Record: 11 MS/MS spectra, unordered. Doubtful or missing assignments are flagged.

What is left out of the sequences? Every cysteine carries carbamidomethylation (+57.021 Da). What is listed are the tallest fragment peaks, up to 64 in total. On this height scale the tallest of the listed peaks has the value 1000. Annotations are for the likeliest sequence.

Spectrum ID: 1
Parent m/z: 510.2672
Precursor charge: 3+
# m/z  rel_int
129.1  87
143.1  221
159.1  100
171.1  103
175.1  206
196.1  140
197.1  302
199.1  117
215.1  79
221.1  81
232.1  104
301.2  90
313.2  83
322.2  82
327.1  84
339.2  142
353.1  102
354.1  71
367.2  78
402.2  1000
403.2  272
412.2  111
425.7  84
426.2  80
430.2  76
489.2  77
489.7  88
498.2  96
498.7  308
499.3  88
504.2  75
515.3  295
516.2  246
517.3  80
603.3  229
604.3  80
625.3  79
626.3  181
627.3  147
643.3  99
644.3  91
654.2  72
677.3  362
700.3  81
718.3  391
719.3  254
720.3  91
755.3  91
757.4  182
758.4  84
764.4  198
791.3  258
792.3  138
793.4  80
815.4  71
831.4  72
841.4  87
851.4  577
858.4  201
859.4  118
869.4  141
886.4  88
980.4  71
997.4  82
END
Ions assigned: 175.1 y(1), 232.1 y(2), 402.2 y(4), 515.3 y(5), 643.3 y(6), 322.2 y(6)^2, 757.4 y(7), 858.4 y(8), 886.4 b(7), 215.1 y(2)-NH3, 626.3 y(6)-NH3, 841.4 y(8)-NH3, 489.2 y(9)-H2O^2, 353.1 b(3)-H2O, 654.2 b(5)-NH3, 498.2 y(9)^2 or y(5)-NH3, 504.2 prec-H2O^3, 403.2 y(4) 13C, 758.4 y(7) 13C, 859.4 y(8) 13C
Interpretation: QIEYHTNQIGIGR [high]
Bond coverage: 7 of 12
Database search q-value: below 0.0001
Precursor neutral mass: 1527.780 Da

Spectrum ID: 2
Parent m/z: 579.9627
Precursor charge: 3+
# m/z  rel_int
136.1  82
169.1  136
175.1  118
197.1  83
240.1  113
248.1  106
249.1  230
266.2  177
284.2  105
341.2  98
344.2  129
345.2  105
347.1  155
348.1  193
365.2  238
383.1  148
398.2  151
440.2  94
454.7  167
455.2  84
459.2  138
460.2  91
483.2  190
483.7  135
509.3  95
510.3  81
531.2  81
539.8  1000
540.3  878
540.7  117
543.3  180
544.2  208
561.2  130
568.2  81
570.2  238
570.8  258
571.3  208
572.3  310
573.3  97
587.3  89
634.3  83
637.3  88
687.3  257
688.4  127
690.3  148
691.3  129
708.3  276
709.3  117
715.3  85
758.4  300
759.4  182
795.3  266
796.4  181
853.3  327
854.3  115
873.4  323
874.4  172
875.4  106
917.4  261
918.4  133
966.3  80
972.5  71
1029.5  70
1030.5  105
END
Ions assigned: 284.2 y(2), 341.2 y(3), 440.2 y(4), 587.3 y(5), 715.3 y(6), 917.4 y(8), 459.2 y(8)^2, 1030.5 y(9), 687.3 y(12)^2, 365.2 b(3), 561.2 b(5), 708.3 b(6), 454.7 b(8)^2, 570.2 y(5)-NH3, 248.1 b(2)-H2O, 249.1 b(2)-NH3, 347.1 b(3)-H2O, 348.1 b(3)-NH3, 543.3 b(5)-H2O, 544.2 b(5)-NH3, 266.2 b(2) or y(2)-H2O, 690.3 b(6)-H2O or b(12)-H2O^2, 709.3 b(6) 13C, 918.4 y(8) 13C
Interpretation: QHVPVFISDQM[Oxidation]VGHK [high]
Bond coverage: 10 of 14
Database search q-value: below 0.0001
Precursor neutral mass: 1736.866 Da

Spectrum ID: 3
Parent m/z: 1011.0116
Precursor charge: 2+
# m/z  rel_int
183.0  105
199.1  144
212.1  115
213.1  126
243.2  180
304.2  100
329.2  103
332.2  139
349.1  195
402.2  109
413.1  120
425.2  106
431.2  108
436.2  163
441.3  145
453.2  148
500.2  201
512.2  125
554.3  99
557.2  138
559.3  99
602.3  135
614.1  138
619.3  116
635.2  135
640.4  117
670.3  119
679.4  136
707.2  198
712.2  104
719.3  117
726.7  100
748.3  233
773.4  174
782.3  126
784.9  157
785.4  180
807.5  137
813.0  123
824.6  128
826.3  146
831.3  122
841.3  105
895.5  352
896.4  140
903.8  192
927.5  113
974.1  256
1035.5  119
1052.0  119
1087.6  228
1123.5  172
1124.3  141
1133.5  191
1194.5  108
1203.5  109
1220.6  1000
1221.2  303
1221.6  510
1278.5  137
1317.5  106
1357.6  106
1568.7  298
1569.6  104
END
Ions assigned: 619.3 y(5), 748.3 y(6), 895.5 y(7), 1123.5 y(9), 1220.6 y(10), 1357.6 y(11), 679.4 y(11)^2, 1568.7 y(13), 784.9 y(13)^2, 841.3 y(14)^2, 453.2 b(4), 602.3 y(5)-NH3, 436.2 b(4)-NH3, 199.1 a(2), 425.2 a(4), 773.4 a(7), 896.4 y(7) 13C, 1124.3 y(9) 13C, 1569.6 y(13) 13C
Interpretation: [Gln->pyro-Glu]-QDIIPNHPIDFEFTPVR [high]
Bond coverage: 8 of 16
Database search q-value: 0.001
Precursor neutral mass: 2020.009 Da

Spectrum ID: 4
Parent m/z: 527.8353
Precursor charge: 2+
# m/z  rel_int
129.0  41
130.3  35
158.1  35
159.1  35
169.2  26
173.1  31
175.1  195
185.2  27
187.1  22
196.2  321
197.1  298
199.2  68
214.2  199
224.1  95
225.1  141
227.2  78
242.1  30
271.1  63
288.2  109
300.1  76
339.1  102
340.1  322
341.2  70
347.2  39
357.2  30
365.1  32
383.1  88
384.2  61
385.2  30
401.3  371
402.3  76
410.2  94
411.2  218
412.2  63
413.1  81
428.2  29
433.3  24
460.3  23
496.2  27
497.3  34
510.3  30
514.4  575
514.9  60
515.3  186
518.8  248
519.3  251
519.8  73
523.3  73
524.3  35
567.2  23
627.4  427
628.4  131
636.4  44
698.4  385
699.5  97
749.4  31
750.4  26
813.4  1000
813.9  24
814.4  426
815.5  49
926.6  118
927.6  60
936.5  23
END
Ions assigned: 175.1 y(1), 288.2 y(2), 401.3 y(3), 514.4 y(4), 627.4 y(5), 698.4 y(6), 813.4 y(7), 926.6 y(8), 242.1 b(2), 357.2 b(3), 428.2 b(4), 158.1 y(1)-NH3, 271.1 y(2)-NH3, 497.3 y(4)-NH3, 224.1 b(2)-H2O, 225.1 b(2)-NH3, 339.1 b(3)-H2O, 340.1 b(3)-NH3, 410.2 b(4)-H2O, 411.2 b(4)-NH3, 523.3 b(5)-H2O, 636.4 b(6)-H2O, 749.4 b(7)-H2O, 214.2 a(2), 518.8 prec-H2O^2, 402.3 y(3) 13C, 412.2 b(4)-NH3 13C, 628.4 y(5) 13C, 699.5 y(6) 13C, 927.6 y(8) 13C
Interpretation: QLDALILLR [high]
Bond coverage: 8 of 8
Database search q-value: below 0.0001
Precursor neutral mass: 1053.656 Da

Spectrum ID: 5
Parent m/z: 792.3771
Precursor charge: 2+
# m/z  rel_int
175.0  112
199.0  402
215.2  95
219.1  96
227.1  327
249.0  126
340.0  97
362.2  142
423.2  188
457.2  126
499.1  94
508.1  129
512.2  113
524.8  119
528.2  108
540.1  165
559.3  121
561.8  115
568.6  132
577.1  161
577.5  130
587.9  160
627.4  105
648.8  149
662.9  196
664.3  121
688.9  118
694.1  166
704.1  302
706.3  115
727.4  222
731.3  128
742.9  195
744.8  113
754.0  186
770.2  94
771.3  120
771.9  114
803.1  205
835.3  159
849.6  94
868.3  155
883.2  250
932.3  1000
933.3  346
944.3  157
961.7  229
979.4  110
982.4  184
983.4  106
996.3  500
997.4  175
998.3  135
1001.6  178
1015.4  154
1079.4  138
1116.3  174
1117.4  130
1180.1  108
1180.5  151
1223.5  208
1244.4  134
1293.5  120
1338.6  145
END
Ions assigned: 175.0 y(1), 770.2 y(6), 996.3 y(8), 1244.4 y(10), 227.1 b(2), 340.0 b(3), 979.4 y(8)-NH3, 423.2 b(4)-H2O, 199.0 a(2), 997.4 y(8) 13C
Interpretation: LILTM[Oxidation]PETM[Oxidation]SMER [low]; alternatively LILTM[Oxidation]PETMSM[Oxidation]ER [low]
The site of the modification is ambiguous.
Precursor neutral mass: 1582.740 Da

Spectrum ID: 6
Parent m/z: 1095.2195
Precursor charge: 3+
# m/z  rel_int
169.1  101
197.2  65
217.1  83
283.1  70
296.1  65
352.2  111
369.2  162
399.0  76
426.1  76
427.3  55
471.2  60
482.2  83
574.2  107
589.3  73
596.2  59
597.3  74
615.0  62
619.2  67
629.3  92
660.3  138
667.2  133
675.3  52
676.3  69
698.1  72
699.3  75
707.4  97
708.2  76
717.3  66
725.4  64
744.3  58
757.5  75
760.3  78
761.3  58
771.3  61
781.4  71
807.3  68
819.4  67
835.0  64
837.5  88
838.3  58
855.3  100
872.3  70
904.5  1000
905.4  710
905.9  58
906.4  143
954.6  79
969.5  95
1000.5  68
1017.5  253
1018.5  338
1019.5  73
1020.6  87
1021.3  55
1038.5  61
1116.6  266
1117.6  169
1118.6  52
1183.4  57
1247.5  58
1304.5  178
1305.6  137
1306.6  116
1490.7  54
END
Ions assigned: 369.2 y(3), 426.1 y(4), 589.3 y(5), 660.3 y(6), 807.3 y(7), 904.5 y(8), 1017.5 y(9), 1116.6 y(10), 1247.5 y(11), 1304.5 y(12), 352.2 y(3)-NH3, 1000.5 y(9)-NH3, 574.2 b(6)-NH3, 760.3 b(7)-NH3, 872.3 b(8)-H2O, 1183.4 b(10)-NH3, 905.4 y(8) 13C, 1117.6 y(10) 13C, 1305.6 y(12) 13C
Interpretation: GTFGNNWLFYIPVVGENAGMVIPFAYGPPR [fairly high]
Bond coverage: 10 of 29
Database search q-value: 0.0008
Precursor neutral mass: 3282.637 Da

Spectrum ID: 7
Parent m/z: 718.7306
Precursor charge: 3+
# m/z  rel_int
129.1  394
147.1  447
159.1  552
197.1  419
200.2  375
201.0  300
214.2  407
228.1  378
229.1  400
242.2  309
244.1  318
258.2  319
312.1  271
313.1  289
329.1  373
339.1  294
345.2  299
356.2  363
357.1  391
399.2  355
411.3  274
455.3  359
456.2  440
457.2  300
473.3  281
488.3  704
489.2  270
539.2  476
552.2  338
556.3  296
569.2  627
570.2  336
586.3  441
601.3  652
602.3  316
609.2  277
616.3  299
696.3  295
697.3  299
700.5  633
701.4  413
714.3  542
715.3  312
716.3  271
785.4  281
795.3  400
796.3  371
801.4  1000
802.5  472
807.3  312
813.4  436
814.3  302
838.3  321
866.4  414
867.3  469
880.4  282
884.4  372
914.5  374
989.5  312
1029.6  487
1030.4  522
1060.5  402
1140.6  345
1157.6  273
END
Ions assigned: 147.1 y(1), 345.2 y(3), 473.3 y(4), 601.3 y(5), 700.5 y(6), 801.4 y(7), 914.5 y(8), 1029.6 y(9), 1157.6 y(10), 228.1 b(2), 556.3 b(5), 714.3 b(7), 813.4 b(8), 884.4 b(9), 129.1 y(1)-H2O, 455.3 y(4)-H2O, 696.3 b(7)-H2O, 697.3 b(7)-NH3, 866.4 b(9)-H2O, 200.2 a(2), 785.4 a(8), 602.3 y(5) 13C, 715.3 b(7) 13C, 802.5 y(7) 13C
Interpretation: QVAQESAVALQDLTVQQVVK [high]
Bond coverage: 14 of 19
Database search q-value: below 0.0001
Precursor neutral mass: 2153.170 Da

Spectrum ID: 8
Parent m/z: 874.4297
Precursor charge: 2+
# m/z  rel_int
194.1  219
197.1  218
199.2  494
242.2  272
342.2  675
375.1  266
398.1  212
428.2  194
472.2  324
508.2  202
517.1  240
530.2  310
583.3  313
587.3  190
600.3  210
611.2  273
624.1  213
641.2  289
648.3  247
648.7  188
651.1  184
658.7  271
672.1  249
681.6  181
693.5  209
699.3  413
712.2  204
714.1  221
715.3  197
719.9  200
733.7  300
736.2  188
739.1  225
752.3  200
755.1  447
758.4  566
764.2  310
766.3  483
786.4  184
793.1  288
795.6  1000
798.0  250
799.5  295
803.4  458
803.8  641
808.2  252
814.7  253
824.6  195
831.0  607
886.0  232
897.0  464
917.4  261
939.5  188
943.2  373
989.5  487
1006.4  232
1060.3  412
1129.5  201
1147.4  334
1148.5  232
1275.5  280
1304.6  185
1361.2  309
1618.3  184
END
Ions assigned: 803.4 y(7), 989.5 y(9), 1147.4 y(11), 1275.5 y(13), 342.2 b(3), 530.2 b(5), 600.3 y(5)-H2O, 786.4 y(7)-NH3, 1129.5 y(11)-H2O, 583.3 b(6)-H2O, 641.2 b(7)-NH3, 199.2 a(2), 917.4 a(10), 1148.5 y(11) 13C
Interpretation: ILDMGAGTGEQGEQLTK [fairly high]
Bond coverage: 6 of 16
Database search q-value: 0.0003
Precursor neutral mass: 1746.845 Da

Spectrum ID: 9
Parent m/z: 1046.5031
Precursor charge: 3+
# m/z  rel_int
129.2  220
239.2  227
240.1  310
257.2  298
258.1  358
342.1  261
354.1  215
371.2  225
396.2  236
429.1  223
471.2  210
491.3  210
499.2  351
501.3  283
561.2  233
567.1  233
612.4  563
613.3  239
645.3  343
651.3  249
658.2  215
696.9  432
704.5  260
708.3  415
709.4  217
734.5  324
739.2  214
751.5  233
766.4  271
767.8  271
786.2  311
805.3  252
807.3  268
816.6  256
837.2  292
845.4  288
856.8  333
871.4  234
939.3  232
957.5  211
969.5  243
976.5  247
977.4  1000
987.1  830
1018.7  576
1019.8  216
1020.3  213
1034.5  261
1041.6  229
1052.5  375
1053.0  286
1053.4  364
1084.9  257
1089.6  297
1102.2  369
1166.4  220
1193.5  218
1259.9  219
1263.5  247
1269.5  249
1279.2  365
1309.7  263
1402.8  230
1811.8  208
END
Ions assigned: 708.3 y(6), 807.3 y(7), 1034.5 y(9), 1263.5 y(23)^2, 257.2 b(2), 129.2 b(2)^2, 499.2 b(4), 612.4 b(5), 1089.6 b(9), 1052.5 b(19)^2, 1102.2 b(20)^2, 1166.4 b(21)^2, 258.1 y(2)-H2O, 239.2 b(2)-H2O, 240.1 b(2)-NH3, 1309.7 b(11)-H2O, 613.3 b(5) 13C, 709.4 y(6) 13C
Interpretation: KQEIIGEYQTHETDTGSADVQVAM[Oxidation]LTEK [fairly high]
Bond coverage: 8 of 27
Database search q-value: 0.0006
Precursor neutral mass: 3136.487 Da

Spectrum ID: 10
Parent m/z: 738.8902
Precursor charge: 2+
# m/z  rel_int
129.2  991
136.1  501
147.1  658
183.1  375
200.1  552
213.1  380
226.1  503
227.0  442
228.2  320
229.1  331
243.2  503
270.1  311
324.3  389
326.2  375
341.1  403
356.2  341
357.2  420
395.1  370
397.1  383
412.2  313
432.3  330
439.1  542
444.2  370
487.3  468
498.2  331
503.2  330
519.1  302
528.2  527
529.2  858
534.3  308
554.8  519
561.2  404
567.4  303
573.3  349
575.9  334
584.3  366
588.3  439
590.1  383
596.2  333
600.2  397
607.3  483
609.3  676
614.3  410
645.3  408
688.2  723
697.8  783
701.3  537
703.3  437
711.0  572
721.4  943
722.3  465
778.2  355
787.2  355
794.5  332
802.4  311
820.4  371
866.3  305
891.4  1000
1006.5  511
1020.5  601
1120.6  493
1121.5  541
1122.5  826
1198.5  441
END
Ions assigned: 147.1 y(1), 432.3 y(4), 503.2 y(5), 721.4 y(7), 820.4 y(8), 891.4 y(9), 1020.5 y(10), 1121.5 y(11), 356.2 b(3), 439.1 b(4)-H2O, 200.1 a(2), 722.3 y(7) 13C
Interpretation: LNQTEAVSMATAIK [high]
Bond coverage: 8 of 13
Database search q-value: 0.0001
Precursor neutral mass: 1475.766 Da

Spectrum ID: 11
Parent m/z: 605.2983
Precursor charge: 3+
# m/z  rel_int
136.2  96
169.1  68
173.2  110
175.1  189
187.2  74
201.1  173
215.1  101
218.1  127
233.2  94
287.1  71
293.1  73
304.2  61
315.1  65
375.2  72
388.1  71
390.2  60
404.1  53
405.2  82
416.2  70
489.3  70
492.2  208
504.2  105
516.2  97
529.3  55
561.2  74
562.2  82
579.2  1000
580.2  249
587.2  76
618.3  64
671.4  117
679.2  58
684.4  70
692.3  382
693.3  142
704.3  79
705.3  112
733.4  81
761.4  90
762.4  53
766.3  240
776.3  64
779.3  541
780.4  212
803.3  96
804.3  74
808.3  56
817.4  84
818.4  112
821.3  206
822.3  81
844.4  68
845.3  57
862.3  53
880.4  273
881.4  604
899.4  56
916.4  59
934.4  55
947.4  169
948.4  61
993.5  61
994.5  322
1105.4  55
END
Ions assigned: 175.1 y(1), 304.2 y(2), 405.2 y(3), 492.2 y(4), 579.2 y(5), 779.3 y(7), 390.2 y(7)^2, 880.4 y(8), 993.5 y(9), 215.1 b(2), 529.3 b(5), 821.3 b(7), 934.4 b(8), 618.3 b(11)^2, 705.3 b(13)^2, 287.1 y(2)-NH3, 388.1 y(3)-NH3, 561.2 y(5)-H2O, 761.4 y(7)-H2O, 803.3 b(7)-H2O, 916.4 b(8)-H2O, 187.2 a(2), 692.3 y(6) or b(6), 136.2 immonium Y, 580.2 y(5) 13C, 780.4 y(7) 13C, 822.3 b(7) 13C
Interpretation: LTGQEYELTSLSSTER [high]
Bond coverage: 10 of 15
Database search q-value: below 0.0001
Precursor neutral mass: 1812.873 Da

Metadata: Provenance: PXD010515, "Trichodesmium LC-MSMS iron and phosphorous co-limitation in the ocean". In terms of species, the sample is from Trichodesmium erythraeum IMS101. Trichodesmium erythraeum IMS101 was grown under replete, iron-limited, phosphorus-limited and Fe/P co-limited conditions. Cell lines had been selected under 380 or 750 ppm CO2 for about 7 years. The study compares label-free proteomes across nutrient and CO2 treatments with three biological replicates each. The proteins had been digested by trypsin. The measurements were made on Orbitrap Fusion. Fragment tolerance: 0.5 m/z.